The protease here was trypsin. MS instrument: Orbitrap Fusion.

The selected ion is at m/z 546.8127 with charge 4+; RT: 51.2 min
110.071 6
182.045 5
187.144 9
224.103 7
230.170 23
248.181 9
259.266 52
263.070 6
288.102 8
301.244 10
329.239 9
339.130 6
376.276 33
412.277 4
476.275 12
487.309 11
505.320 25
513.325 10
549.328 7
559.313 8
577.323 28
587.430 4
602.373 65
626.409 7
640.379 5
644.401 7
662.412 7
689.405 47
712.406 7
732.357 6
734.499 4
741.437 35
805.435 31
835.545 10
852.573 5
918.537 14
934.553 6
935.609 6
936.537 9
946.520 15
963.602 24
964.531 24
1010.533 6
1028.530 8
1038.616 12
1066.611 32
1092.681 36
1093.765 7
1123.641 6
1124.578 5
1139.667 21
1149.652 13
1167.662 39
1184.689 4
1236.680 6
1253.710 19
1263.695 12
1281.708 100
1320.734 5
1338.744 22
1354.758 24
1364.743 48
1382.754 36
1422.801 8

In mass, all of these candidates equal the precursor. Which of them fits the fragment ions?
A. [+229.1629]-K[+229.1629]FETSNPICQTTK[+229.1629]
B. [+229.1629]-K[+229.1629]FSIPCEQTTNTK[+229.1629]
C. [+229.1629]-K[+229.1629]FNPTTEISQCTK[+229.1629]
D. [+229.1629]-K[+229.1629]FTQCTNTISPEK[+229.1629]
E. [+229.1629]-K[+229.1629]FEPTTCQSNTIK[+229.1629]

D - [+229.1629]-K[+229.1629]FTQCTNTISPEK[+229.1629].

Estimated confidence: 0.99
Peak annotations:
y1	376.28
y2	505.32
y3	602.37
y4	689.41
b1	587.43
b2	734.50
b3	835.55
b4	963.60
b5	1066.61
b6	1167.66
b7	1281.71
b8	1382.75
y2-H2O	487.31
b6-H2O	1149.65
b7-H2O	1263.70
b8-H2O	1364.74
a4	935.61
a5	1038.62
a6	1139.67
a7	1253.71
a8	1354.76
cleaved tag	230.17